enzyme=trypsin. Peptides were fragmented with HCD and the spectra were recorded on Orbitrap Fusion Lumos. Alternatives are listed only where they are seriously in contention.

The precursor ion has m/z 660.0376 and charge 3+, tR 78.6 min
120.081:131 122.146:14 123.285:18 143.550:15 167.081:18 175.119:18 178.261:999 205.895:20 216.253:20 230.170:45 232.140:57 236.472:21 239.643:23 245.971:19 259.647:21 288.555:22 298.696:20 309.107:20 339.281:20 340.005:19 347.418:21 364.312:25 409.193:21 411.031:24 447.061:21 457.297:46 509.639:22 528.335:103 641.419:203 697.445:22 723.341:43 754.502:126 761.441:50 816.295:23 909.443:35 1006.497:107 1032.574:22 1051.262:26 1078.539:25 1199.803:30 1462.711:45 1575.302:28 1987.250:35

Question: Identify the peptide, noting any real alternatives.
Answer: [TMT6plex]-NLALLFAPSVFQTDGR (0.99)

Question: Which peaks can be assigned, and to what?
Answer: b4 641.419, imm F 120.081, b5 754.502, y9 1006.497, b3 528.335, y2 232.140, b2 457.297, whole tag 230.170, y6 723.341, y8 909.443, y1 175.119